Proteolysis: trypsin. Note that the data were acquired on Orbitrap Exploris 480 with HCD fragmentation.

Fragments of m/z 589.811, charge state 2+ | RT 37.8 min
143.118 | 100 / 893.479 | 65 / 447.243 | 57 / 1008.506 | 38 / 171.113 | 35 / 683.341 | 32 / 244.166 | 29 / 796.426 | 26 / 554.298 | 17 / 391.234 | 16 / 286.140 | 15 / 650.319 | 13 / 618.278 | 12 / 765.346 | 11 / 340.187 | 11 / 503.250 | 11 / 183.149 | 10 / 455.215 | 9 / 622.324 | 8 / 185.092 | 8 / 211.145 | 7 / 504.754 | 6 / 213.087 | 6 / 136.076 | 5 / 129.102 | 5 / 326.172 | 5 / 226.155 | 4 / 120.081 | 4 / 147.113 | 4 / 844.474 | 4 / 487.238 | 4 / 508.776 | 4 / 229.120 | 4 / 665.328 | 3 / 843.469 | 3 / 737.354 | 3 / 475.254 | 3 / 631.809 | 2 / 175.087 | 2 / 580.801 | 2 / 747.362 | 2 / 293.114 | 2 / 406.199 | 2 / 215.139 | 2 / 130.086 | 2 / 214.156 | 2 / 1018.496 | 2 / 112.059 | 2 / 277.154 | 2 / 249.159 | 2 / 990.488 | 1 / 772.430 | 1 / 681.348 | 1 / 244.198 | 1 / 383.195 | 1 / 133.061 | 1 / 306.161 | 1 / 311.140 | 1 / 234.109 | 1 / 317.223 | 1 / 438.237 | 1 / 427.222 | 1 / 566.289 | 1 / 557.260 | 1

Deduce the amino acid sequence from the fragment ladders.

The precursor at m/z 589.811, charge 2+, has a neutral mass of 1177.607 Da.

We read the y series from the C-terminus, starting from water plus a proton (19.018):
y1 147.113: +128.095 = K
y2 244.166: +97.053 = P
y3 391.234: +147.068 = F
y4 554.298: +163.064 = Y
y5 683.341: +129.043 = E
y6 796.426: +113.085 = L/I
y7 893.479: +97.053 = P
y8 1008.506: +115.027 = D
The last y ion falls 170.11 short of MH+, which corresponds to a gap that fits A + V, or G + L/I (order open)

Reading from the N-terminal end, the b series starts at a proton (1.007):
b2 171.113: +170.106 = a gap that fits A + V, or G + L/I (order open)
b3 286.140: +115.027 = D
b4 383.195: +97.055 = P

These steps get as far as <gap 170.106>DPLEYFPK, leaving the gaps open. Mass does not tell L from I, so L stands for either.

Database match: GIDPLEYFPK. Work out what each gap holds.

The gap of 170.106 is GI, calculated 170.106.
The peptide's calculated mass is 1177.602 Da.

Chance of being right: 99%
Fragment matches:
  147.113 y1+
  244.166 y2+
  391.234 y3+
  554.298 y4+
  683.341 y5+
  796.426 y6+
  893.479 y7+
  447.243 y7++
  1008.506 y8+
  504.754 y8++
  171.113 b2+
  286.140 b3+
  383.195 b4+
  129.102 y1-H2O+
  130.086 y1-NH3+
  226.155 y2-H2O+
  665.328 y5-H2O+
  438.237 y7-H2O++
  990.488 y8-H2O+
  143.118 a2+
  580.801 p-H2O++
  183.149 internal PL-CO
  185.092 internal DP-CO
  211.145 internal PL
  213.087 internal DP
  229.120 internal ID
  293.114 internal EY
  311.140 internal YF
  326.172 internal IDP
  340.187 internal PLE
  406.199 internal LEY
  455.215 internal DPLE
  503.250 internal PLEY
  650.319 internal PLEYF
  120.081 Imm-F
  136.076 Imm-Y